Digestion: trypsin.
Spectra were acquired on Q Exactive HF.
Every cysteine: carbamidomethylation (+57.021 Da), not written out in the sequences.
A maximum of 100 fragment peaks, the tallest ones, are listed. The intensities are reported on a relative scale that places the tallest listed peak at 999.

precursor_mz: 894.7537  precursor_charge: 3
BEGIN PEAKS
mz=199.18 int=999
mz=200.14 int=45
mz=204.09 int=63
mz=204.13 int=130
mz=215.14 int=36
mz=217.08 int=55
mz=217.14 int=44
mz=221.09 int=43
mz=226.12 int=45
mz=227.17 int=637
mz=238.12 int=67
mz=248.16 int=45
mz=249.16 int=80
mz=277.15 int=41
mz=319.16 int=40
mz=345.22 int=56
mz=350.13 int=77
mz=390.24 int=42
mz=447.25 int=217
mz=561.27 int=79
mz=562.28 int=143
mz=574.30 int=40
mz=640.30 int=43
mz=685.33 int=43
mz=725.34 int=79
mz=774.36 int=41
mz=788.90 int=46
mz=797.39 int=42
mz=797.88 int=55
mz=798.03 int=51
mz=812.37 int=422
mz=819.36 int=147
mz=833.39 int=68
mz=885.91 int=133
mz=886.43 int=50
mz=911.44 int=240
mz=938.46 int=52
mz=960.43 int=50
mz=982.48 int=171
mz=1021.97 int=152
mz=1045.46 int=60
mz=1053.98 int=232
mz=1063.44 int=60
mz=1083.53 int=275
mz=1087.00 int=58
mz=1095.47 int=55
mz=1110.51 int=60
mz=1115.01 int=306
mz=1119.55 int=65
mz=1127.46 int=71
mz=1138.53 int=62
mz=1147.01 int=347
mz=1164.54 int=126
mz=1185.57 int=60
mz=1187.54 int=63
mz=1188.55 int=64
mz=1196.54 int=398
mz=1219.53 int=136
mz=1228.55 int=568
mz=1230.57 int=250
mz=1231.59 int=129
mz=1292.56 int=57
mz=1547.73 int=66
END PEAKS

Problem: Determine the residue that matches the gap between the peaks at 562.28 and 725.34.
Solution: The match is tyrosine (Y): gap 163.06, residue mass 163.06.

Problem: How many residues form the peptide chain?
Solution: The peptide has 24 residues.

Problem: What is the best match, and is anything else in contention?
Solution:
1. LLYGESSM(+15.99)THAM(+15.99)VFTAVSYDKDGK [very high, 99%]

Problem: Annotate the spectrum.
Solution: 199.18 is a2 | 204.13 is y2 | 217.08 is int ES | 221.09 is int YG | 227.17 is b2 | 249.16 is int LY-CO | 277.15 is int LY | 319.16 is y3 | 350.13 is int YGE | 390.24 is b3 | 447.25 is b4 | 562.28 is y5 | 725.34 is y6 | 774.36 is y14^2+ | 812.37 is y7 | 819.36 is y22^3+ | 911.44 is y8 | 982.48 is y9 | 1021.97 is y19-CH4SO^2+ | 1045.46 is y19-NH3^2+ | 1053.98 is y19^2+ | 1083.53 is y10 | 1115.01 is y21-CH4SO^2+ | 1147.01 is y21^2+ | 1188.55 is b11-H2O | 1196.54 is y22-CH4SO^2+ | 1219.53 is y22-H2O^2+ | 1228.55 is y22^2+ | 1230.57 is y11 | 1547.73 is y14